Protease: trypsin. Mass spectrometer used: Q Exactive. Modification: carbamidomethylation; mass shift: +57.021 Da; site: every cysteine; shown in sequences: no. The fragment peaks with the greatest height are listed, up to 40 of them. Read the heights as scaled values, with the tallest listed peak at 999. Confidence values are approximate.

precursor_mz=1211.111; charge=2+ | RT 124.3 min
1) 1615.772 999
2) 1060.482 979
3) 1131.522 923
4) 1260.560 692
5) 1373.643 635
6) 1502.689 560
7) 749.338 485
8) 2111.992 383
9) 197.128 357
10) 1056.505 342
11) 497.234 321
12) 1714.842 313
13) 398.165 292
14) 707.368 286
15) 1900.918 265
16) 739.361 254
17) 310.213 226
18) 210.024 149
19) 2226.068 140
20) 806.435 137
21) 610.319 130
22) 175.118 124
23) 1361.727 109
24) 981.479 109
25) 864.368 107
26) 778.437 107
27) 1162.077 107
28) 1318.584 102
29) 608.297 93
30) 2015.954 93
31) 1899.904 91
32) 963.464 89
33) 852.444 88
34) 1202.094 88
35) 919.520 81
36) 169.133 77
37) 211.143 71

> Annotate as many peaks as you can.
{"1615.772": "y13", "1060.482": "y8", "1131.522": "y9", "1260.560": "y10", "1373.643": "y11", "1502.689": "y12", "749.338": "y5", "2111.992": "y18", "197.128": "b2", "1056.505": "y18^2", "497.234": "int. PDGQV", "1714.842": "y14", "398.165": "int. PDGQ", "707.368": "b7", "310.213": "b3", "806.435": "b8", "610.319": "int. PDGQVL", "175.118": "y1", "1361.727": "b13", "864.368": "y6", "1899.904": "y16", "1202.094": "p-18^2", "919.520": "b9", "169.133": "a2", "211.143": "int. PL"}

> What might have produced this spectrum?
VPLPDGQVLELEAPVDEMWQR - 99%

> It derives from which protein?
Ribosomal large subunit pseudouridine synthase C (rluC, Q9HZM9), residues 291 to 311.

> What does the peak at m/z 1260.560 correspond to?
Ion y10 is the peak at m/z 1260.560: the last 10 residues (EAPVDEMWQR), charge 1+.